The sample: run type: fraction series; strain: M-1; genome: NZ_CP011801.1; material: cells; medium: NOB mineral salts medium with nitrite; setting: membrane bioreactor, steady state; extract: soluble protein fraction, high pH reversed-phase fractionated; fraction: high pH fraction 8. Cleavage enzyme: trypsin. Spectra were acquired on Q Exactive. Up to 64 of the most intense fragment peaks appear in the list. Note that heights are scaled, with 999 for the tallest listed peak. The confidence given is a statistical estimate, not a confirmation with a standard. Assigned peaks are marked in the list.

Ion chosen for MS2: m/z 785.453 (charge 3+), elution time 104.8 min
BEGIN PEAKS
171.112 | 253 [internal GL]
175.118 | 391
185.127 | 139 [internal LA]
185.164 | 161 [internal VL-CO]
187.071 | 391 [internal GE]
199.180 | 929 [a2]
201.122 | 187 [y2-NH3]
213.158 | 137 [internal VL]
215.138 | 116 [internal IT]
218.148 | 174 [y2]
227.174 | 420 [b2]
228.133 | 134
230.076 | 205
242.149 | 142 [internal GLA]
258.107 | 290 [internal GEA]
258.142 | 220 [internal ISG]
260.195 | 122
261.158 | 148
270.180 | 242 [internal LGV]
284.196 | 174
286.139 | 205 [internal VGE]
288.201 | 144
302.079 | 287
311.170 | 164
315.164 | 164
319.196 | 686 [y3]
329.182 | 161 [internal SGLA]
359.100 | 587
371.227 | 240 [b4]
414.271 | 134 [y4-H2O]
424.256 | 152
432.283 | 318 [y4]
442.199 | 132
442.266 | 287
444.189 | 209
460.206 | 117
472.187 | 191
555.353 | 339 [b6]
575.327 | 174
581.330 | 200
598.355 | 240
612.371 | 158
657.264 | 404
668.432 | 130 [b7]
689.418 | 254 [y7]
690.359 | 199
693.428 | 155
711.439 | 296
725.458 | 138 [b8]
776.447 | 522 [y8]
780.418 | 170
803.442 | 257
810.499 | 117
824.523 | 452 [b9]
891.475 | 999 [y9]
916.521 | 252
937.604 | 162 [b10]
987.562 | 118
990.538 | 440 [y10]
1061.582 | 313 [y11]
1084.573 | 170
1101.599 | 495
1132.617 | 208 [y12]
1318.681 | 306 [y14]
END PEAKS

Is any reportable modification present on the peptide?
No.

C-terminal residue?
The residue is lysine (K).

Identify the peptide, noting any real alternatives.
IISGLALGVLVGEAAVDSGSLITAK, 98%

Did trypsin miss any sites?
No missed sites.

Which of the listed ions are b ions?
b2, b4, b6, b7, b8, b9 and b10.